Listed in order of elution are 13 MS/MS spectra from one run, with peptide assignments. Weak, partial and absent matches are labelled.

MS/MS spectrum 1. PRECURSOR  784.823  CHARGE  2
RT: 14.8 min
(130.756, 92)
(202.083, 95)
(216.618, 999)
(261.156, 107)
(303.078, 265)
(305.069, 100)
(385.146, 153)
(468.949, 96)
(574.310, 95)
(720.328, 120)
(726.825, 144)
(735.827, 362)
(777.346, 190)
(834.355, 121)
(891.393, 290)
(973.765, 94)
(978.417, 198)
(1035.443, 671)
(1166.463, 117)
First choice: SGGSGGMGSGGGGGSGGGSGGK (strong)
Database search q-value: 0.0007; Source protein: Ras/Rap GTPase-activating protein SynGAP (SYNGAP1, Q96PV0); Taxon: Homo sapiens
Ions assigned: 202.083: b3, 261.156: y3, 385.146: b6-H2O, 720.328: y10, 777.346: y11, 834.355: y12, 891.393: y13, 978.417: y14, 1035.443: y15, 1166.463: y16

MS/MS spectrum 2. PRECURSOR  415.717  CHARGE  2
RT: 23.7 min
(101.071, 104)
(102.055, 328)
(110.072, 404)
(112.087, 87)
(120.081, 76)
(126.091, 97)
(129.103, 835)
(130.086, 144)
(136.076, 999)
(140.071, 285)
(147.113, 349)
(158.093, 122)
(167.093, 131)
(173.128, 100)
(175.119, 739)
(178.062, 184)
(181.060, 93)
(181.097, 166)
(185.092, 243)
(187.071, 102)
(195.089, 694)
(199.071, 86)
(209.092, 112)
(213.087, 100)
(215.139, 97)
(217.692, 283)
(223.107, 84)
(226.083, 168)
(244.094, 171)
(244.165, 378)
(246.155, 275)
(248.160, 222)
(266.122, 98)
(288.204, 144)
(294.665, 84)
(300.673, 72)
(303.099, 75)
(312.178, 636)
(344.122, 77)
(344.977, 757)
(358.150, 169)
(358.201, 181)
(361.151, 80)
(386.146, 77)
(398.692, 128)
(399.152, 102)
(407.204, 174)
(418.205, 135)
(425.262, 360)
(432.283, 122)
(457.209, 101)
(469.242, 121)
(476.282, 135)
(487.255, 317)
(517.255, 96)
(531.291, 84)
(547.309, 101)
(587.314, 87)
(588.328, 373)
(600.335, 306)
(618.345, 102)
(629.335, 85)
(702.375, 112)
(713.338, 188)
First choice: ET(-h2o)ADAITK (weak); E(-h2o)TADAITK (very weak); ETLENPK (very weak); ETAD(-h2o)AITK (very weak)
Ions assigned, assuming the first: 102.055: a1, 129.103: y1-H2O, 130.086: y1-NH3, 147.113: y1, 185.092: a2, 213.087: b2, 248.160: y2, 300.673: y6-H2O^2, 399.152: b4, 407.204: p-NH3^2, 432.283: y4, 547.309: y5, 600.335: y6-H2O, 618.345: y6

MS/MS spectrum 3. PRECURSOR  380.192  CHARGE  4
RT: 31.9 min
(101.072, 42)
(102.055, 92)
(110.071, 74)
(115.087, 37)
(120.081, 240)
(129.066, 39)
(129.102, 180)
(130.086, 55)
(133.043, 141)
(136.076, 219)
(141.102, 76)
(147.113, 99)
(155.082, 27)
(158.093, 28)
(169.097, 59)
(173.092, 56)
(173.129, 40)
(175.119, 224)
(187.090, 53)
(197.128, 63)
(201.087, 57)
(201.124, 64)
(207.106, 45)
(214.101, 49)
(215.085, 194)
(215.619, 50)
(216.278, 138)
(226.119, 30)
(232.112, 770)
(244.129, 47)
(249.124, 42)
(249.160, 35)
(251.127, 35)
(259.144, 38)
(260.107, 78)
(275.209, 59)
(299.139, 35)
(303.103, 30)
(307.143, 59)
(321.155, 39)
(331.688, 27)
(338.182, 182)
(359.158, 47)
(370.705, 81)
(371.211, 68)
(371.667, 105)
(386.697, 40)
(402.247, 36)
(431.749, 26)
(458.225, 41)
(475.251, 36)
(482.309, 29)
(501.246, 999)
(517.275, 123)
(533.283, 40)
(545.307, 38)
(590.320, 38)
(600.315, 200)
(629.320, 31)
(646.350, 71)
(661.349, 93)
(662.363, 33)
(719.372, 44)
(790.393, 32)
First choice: KDDVQAAEAEAN(deam)KK (strong)
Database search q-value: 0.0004; Source protein: Neuromodulin (GAP43, P17677); Taxon: Homo sapiens
Ions assigned: 101.072: Q immonium, 102.055: E immonium, 129.102: y1-H2O, 130.086: y1-NH3, 147.113: y1, 226.119: b2-H2O, 244.129: b2, 275.209: y2, 359.158: b3, 386.697: y7-H2O^2, 458.225: b4, 590.320: y5, 661.349: y6, 790.393: y7

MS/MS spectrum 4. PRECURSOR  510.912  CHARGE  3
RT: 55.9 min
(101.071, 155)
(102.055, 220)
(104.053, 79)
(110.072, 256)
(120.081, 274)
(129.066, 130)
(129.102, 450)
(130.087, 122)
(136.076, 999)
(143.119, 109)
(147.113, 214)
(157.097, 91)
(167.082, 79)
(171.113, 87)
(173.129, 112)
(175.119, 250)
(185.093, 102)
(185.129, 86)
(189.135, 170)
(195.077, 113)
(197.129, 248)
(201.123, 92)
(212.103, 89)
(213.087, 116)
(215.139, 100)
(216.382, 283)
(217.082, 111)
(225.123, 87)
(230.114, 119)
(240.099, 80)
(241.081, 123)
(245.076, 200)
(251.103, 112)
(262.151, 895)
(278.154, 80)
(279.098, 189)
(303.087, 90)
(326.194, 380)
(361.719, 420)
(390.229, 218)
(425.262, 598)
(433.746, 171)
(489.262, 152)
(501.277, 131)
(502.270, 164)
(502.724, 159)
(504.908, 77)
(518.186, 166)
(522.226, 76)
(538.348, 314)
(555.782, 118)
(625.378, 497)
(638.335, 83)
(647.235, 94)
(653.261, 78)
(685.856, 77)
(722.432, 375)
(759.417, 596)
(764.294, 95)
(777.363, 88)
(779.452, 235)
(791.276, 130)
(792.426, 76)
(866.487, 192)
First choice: QEYDESGPSIVHR(me) (strong)
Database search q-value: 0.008
Ions assigned: 101.071: a1, 102.055: E immonium, 110.072: H immonium, 136.076: Y immonium, 157.097: PS-CO internal, 167.082: PS-H2O internal, 173.129: SI-CO internal, 185.093: PS internal, 189.135: y1, 201.123: SI internal, 217.082: ES internal, 230.114: a2, 240.099: b2-H2O, 241.081: b2-NH3, 245.076: DE internal, 251.103: YD-CO internal, 279.098: YD internal, 326.194: y2, 361.719: y6^2, 390.229: y7^2, 425.262: y3, 433.746: y8^2, 489.262: y9-H2O^2, 504.908: p-H2O^3, 518.186: b4-H2O, 538.348: y4, 555.782: y10^2, 625.378: y5, 647.235: b5-H2O, 722.432: y6, 779.452: y7, 866.487: y8

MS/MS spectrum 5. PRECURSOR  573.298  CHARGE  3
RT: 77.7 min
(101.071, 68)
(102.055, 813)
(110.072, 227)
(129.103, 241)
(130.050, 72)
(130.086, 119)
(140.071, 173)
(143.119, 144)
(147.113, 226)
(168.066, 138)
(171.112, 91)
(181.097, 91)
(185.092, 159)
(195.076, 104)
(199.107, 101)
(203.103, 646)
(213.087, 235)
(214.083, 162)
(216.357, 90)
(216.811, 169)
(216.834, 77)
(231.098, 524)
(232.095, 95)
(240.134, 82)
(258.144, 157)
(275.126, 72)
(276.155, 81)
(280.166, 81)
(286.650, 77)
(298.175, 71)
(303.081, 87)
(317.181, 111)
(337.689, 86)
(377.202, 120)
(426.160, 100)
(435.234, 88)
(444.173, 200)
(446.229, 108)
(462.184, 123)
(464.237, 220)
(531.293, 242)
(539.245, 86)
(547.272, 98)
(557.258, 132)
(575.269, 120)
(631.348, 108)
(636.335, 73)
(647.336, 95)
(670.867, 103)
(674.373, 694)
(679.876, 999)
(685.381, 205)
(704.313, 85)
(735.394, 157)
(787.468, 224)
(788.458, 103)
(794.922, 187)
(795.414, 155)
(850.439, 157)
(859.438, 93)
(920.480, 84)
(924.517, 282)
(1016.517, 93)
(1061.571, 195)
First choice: ETEPTVHHLPLSTEK (very strong)
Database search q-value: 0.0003; Source protein: Band 4.1-like protein 3 (EPB41L3, Q9Y2J2); Taxon: Homo sapiens
Ions assigned: 102.055: a1, 110.072: H immonium, 129.103: y1-H2O, 130.086: y1-NH3, 147.113: y1, 171.112: PT-CO internal, 181.097: PT-H2O internal, 199.107: PT internal, 203.103: a2, 213.087: b2-H2O, 231.098: b2, 258.144: y2-H2O, 275.126: HH internal, 276.155: y2, 280.166: PTV-H2O internal, 298.175: PTV internal, 337.689: y6^2, 377.202: y3, 435.234: PTVH internal, 446.229: y4-H2O, 464.237: y4, 531.293: y9^2, 631.348: y11^2, 670.867: y12-H2O^2, 674.373: y6, 679.876: y12^2, 685.381: PTVHHL internal, 735.394: y13-H2O^2, 794.922: y14^2, 859.438: p^2, 924.517: y8, 1061.571: y9

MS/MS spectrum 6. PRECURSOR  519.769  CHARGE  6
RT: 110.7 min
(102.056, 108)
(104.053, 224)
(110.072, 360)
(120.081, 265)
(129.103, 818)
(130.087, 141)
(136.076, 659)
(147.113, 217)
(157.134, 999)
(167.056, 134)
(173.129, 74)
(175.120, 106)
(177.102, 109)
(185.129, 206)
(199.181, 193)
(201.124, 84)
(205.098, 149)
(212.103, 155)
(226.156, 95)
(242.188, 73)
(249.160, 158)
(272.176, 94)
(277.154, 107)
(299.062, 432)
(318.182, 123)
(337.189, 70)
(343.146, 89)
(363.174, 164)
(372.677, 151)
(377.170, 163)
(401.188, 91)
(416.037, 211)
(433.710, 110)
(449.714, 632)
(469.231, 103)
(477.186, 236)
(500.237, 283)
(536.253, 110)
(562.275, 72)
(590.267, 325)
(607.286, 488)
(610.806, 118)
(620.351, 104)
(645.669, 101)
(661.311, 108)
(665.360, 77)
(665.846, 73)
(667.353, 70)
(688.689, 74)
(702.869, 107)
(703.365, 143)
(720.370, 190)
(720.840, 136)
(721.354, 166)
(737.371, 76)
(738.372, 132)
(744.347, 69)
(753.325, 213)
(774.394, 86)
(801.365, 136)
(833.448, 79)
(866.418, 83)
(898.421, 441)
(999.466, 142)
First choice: ALSDHHIYLEGT(-h2o)LLKPNMVTPGHAC(cam)TQK (very weak); ALSDHHIYLE(-h2o)GTLLKPNMVTPGHAC(cam)TQK (very weak)
Localization is not certain.
Ions assigned, assuming the first: 102.056: E immonium, 104.053: M immonium, 110.072: H immonium, 129.103: y1-H2O, 130.087: y1-NH3, 136.076: Y immonium, 147.113: y1, 157.134: a2, 173.129: LS-CO internal, 185.129: b2, 201.124: LS internal, 212.103: PN internal, 226.156: KP internal, 242.188: LK internal, 249.160: IY-CO internal, 277.154: IY internal, 343.146: PNM internal, 372.677: y6^2, 401.188: y7^2, 449.714: y8^2, 469.231: b8^2, 477.186: SDHH internal, 500.237: y9^2, 536.253: y4, 590.267: y5-NH3, 607.286: y5, 645.669: y18^3, 661.311: b6, 688.689: y19^3, 720.840: y13^2, 744.347: y6, 774.394: b7, 801.365: y7, 898.421: y8, 999.466: y9

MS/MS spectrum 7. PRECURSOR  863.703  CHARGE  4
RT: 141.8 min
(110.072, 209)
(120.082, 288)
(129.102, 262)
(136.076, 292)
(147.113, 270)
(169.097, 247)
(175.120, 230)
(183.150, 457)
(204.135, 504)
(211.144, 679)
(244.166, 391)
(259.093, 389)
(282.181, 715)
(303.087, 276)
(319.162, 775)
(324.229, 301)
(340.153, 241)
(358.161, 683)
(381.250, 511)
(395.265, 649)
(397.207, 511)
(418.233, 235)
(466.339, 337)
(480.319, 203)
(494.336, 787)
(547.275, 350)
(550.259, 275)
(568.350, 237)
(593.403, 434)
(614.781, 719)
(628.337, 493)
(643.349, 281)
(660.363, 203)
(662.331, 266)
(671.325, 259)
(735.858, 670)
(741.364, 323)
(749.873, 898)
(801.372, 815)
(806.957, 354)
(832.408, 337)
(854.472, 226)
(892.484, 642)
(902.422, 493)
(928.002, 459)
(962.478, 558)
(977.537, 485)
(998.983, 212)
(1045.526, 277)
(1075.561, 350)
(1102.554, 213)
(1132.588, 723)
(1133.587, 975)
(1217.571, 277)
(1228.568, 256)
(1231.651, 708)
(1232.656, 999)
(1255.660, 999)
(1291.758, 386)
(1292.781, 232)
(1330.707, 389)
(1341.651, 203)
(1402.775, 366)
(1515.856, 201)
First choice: IWHHTFYNELR(cit)VAPEEHPVLLTEAPLNPK (weak)
Ions assigned: 110.072: H immonium, 120.082: F immonium, 129.102: y1-H2O, 136.076: Y immonium, 147.113: y1, 244.166: y2, 282.181: APL internal, 397.207: VAPE internal, 550.259: b8^2, 568.350: y5, 614.781: b9^2, 671.325: b10^2, 741.364: b11-NH3^2, 749.873: b11^2, 892.484: y16^2, 928.002: y17^2, 977.537: y18^2, 1102.554: b28^3, 1228.568: b9, 1291.758: y12, 1341.651: b10

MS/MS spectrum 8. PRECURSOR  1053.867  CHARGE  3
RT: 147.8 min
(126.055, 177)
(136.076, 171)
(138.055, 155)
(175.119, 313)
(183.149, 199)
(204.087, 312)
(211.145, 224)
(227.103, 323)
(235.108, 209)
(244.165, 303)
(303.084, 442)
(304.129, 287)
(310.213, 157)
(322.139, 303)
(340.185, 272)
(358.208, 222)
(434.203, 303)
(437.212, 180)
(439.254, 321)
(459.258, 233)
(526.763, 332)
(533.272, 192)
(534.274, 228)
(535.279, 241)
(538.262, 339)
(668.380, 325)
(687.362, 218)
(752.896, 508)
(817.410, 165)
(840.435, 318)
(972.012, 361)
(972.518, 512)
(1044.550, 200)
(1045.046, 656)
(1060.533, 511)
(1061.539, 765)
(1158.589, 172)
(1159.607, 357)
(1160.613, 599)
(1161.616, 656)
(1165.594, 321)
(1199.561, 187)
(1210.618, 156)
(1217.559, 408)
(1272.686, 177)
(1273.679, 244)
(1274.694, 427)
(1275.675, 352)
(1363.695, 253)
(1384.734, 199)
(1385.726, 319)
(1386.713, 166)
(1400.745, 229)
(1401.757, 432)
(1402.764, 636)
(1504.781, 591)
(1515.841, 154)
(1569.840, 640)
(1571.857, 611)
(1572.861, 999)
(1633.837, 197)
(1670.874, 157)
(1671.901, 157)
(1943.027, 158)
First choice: YASIC(cam)QQN(-nh3)GIVPIVEPEILPDGDHDLKR (very weak); YASIC(cam)Q(-nh3)QNGIVPIVEPEILPDGDHDLKR (very weak); YASIC(cam)QQ(-nh3)NGIVPIVEPEILPDGDHDLKR (very weak)
Localization is not certain.
Ions assigned, assuming the first: 136.076: Y immonium, 175.119: y1, 235.108: b2, 304.129: b3-H2O, 310.213: IVP internal, 322.139: b3, 340.185: PEI internal, 439.254: PIVE internal, 526.763: y9^2, 668.380: y5, 752.896: y13^2, 817.410: y14^2, 840.435: y7, 972.012: y17^2, 972.518: y17^2+i, 1165.594: y10, 1199.561: b11-H2O, 1210.618: y22-NH3^2, 1217.559: b11, 1504.781: y13, 1633.837: y14, 1943.027: y17

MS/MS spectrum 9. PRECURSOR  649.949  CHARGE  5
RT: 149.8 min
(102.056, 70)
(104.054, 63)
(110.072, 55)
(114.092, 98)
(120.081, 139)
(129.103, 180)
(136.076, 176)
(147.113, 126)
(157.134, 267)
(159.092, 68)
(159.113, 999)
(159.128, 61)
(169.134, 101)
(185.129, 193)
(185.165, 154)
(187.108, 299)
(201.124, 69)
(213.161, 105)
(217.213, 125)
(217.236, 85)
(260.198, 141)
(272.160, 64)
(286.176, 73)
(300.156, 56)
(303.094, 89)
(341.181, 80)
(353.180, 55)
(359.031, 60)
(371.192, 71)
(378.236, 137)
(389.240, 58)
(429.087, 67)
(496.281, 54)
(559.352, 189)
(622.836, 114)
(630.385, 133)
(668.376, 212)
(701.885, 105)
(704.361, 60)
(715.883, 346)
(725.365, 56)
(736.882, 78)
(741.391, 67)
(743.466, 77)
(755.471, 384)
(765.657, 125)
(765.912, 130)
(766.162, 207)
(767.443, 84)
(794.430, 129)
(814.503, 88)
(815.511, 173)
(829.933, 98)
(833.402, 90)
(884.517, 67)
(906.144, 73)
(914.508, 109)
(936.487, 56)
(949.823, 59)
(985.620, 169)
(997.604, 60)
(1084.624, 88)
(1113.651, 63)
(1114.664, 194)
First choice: SVVLMSHLGRPD(-h2o)GVPMPDKYSLEPVAVELK (very weak); SVVLMS(-h2o)HLGRPDGVPMPDKYSLEPVAVELK (very weak)
Localization is not certain.
Ions assigned, assuming the first: 102.056: E immonium, 104.054: M immonium, 110.072: H immonium, 129.103: y1-H2O, 136.076: Y immonium, 147.113: y1, 159.113: a2, 185.165: VL-CO internal, 187.108: b2, 201.124: SL internal, 213.161: VL internal, 260.198: y2, 286.176: b3, 300.156: AVE internal, 341.181: PDK internal, 378.236: y7^2, 389.240: y3, 496.281: PVAVE internal, 559.352: y5, 704.361: PDKYSL internal, 715.883: b14^2, 755.471: y7, 794.430: y14^2, 829.933: b16^2, 884.517: y8, 906.144: y25^3, 949.823: y26^3, 997.604: y9, 1084.624: y10

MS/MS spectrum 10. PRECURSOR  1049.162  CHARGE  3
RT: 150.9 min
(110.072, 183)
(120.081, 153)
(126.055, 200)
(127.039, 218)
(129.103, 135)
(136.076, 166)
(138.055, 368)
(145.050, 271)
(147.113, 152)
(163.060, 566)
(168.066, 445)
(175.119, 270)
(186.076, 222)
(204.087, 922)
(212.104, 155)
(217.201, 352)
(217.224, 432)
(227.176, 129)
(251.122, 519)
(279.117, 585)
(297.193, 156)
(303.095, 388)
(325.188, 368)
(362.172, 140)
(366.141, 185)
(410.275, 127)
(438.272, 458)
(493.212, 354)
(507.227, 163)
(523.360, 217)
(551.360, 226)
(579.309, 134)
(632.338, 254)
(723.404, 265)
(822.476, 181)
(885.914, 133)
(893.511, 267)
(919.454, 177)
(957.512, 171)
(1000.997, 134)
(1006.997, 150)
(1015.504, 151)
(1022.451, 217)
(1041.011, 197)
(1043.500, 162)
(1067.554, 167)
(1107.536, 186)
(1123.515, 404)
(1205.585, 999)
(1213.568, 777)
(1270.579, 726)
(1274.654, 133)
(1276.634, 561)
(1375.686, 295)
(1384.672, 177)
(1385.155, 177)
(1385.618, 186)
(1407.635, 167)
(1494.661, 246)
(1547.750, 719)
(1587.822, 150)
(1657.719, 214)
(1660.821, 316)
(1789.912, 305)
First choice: MFVDLNPDSDKIIYSHFTCATDTENIR (very strong)
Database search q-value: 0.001
Ions assigned: 110.072: H immonium, 120.081: F immonium, 136.076: Y immonium, 175.119: y1, 251.122: a2, 279.117: b2, 325.188: LNP internal, 362.172: FVD internal, 493.212: b4, 632.338: y5, 885.914: y15^2, 919.454: y8, 1022.451: y9, 1043.500: p-NH3^3, 1107.536: y19^2, 1123.515: y10, 1213.568: y21^2, 1270.579: y11, 1384.672: y24^2, 1407.635: y12, 1494.661: y13, 1657.719: y14

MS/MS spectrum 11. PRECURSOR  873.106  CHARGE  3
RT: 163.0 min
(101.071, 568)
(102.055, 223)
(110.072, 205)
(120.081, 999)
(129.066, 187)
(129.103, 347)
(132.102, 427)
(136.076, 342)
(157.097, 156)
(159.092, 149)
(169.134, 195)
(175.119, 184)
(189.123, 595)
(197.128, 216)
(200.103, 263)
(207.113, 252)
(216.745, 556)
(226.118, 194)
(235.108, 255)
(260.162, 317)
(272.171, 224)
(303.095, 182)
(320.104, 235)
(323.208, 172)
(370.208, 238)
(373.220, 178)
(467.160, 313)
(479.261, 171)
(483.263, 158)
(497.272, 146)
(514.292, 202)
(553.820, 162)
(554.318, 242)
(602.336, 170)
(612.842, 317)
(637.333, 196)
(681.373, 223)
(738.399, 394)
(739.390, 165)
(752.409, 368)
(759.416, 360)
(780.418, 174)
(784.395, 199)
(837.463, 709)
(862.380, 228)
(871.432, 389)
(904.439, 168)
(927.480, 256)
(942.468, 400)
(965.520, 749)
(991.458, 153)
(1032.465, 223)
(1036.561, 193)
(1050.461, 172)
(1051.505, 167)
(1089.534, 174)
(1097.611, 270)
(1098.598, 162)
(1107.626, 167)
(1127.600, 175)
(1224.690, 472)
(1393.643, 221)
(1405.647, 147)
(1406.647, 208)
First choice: FSCEPAGGLTSLTEPPKGPGFGVQAGL (strong)
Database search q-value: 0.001; Source protein: NADH dehydrogenase [ubiquinone] flavoprotein 2, mitochondrial (NDUFV2, P19404); Taxon: Homo sapiens
Ions assigned: 101.071: Q immonium, 102.055: E immonium, 120.081: F immonium, 132.102: y1, 189.123: y2, 207.113: a2, 226.118: PAG internal, 235.108: b2, 260.162: y3, 320.104: b3-H2O, 323.208: PPK internal, 370.208: y4-H2O, 467.160: b4, 497.272: PAGGLT internal, 612.842: y13^2, 862.380: b9, 1050.461: b11, 1224.690: y13, 1393.643: b14

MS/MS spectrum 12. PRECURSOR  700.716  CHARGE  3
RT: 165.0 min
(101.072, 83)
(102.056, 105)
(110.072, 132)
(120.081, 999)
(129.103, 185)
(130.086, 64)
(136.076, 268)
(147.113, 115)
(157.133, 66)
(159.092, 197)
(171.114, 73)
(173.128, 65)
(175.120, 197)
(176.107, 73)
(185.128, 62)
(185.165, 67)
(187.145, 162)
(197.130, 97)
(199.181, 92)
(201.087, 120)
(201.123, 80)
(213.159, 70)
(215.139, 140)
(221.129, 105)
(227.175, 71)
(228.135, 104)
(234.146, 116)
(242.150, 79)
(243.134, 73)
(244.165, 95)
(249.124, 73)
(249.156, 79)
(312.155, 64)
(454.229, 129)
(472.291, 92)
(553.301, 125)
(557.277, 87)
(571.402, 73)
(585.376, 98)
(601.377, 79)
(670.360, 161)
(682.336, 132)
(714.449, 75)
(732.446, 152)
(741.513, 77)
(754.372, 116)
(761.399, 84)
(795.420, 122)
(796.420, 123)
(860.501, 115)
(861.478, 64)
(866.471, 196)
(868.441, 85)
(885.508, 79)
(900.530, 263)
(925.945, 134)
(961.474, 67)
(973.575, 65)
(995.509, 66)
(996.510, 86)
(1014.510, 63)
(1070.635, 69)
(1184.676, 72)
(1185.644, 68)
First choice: IPVSC(cam)LITFAEALEVGYSK as its M+3 isotope (strong)
Source protein: Dual specificity calcium/calmodulin-dependent 3',5'-cyclic nucleotide phosphodiesterase 1A (PDE1A, P54750); Taxon: Homo sapiens
Ions assigned: 102.056: E immonium, 120.081: F immonium, 129.103: y1-H2O, 130.086: y1-NH3, 136.076: Y immonium, 147.113: y1, 234.146: y2, 454.229: y4, 553.301: y5, 557.277: b5, 670.360: b6, 682.336: y6, 795.420: y7, 796.420: y7+i, 866.471: y8, 995.509: y9, 996.510: y9+i

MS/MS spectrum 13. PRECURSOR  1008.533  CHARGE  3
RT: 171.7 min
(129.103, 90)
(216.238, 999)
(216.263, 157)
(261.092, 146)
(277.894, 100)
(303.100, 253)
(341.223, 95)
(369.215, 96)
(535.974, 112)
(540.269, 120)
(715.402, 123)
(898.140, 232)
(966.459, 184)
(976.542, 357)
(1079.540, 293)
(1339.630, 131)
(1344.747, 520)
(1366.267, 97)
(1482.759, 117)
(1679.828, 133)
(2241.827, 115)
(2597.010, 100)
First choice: HLEGLSEEAIMELNLPTGIPIVYELDK (weak)
Ions assigned: 129.103: y1-H2O, 341.223: LNL internal, 369.215: LPTG internal, 540.269: b10^2, 715.402: PIVYEL internal, 966.459: b9, 976.542: y8, 1079.540: b10, 1339.630: b12, 1344.747: y12, 1679.828: b15

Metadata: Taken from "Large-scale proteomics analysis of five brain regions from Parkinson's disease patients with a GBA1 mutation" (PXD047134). The analysed material came from Homo sapiens. Sample conditions: material: brain tissue; clinical group: idiopathic Parkinson's disease. Protein digestion was performed with trypsin. The peptide ions were fragmented by HCD; the mass spectrometer was Q Exactive HF.